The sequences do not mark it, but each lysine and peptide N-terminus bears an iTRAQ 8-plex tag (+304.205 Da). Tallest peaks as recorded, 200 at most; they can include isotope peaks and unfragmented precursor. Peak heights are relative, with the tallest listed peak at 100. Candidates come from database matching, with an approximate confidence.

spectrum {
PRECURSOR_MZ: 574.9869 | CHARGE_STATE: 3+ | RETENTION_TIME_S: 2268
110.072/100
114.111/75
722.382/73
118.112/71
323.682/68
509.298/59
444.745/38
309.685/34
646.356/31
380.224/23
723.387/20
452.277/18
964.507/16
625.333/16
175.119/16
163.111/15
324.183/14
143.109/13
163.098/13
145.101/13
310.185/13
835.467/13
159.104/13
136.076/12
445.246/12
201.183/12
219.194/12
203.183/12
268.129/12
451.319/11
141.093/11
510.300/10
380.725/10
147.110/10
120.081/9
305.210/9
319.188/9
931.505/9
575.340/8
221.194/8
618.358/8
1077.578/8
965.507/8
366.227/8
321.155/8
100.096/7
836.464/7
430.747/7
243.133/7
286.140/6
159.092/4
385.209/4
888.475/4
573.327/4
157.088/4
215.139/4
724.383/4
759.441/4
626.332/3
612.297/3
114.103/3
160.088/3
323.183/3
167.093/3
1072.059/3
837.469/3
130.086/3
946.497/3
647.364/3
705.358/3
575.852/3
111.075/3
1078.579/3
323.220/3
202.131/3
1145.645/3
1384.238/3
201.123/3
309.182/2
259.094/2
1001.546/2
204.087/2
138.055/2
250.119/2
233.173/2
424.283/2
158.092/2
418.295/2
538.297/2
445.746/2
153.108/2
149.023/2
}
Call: FGHLEIPSTVYR
Confidence in the match: very high
Could also be: -
Mods: only the fixed ones | Elemental formula: C73[13C]7H123N20[15N]O21 | Theoretical neutral mass: 1721.9408 Da | Matched intensity: 72% | Cleavages seen: 9 of 11 | Observed mass: 1721.939 Da | Residues whose order the peaks leave open: T9-Y11
Ion assignments:
m/z 175.119: y1 +R
m/z 538.297: y4 +TVY
m/z 625.333: y5 +S
m/z 722.382: y6 +P
m/z 835.467: y7 +I
m/z 964.507: y8 +E
m/z 1077.578: y9 +L
m/z 452.277: b1 +F
m/z 509.298: b2 +G
m/z 646.356: b3 +H
m/z 323.682: b3²⁺
m/z 759.441: b4 +L
m/z 380.224: b4²⁺
m/z 888.475: b5 +E
m/z 444.745: b5²⁺
m/z 321.155: y2-NH3
m/z 705.358: y6-NH3
m/z 946.497: y8-H2O
m/z 424.283: a1
m/z 618.358: a3
m/z 201.123: int. TV
m/z 215.139: int. LE-CO
m/z 243.133: int. LE
m/z 268.129: int. PST-H2O
m/z 286.140: int. PST
m/z 385.209: int. PSTV
m/z 110.072: immonium H
m/z 136.076: immonium Y
m/z 305.210: intact tag
m/z 114.103: tag reporter
m/z 114.111: tag reporter
m/z 118.112: tag reporter
m/z 111.075: immonium H 13C
m/z 324.183: b3²⁺ 13C
m/z 380.725: b4²⁺ 13C
m/z 445.246: b5²⁺ 13C
m/z 445.746: b5²⁺ 13C2
m/z 510.300: b2 13C
m/z 626.332: y5 13C
m/z 647.364: b3 13C
m/z 723.387: y6 13C
m/z 836.464: y7 13C
m/z 837.469: y7 13C2
m/z 965.507: y8 13C
m/z 1078.579: y9 13C

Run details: Sample conditions: organism: Mus musculus; strain: C57BL/6; material: circulating small extracellular vesicles from blood; extract: ultracentrifugation-purified small extracellular vesicles, tryptic peptides; diet: control diet and high fat diet samples mixed (iTRAQ). The digest was prepared with trypsin. Spectrometer: Q Exactive.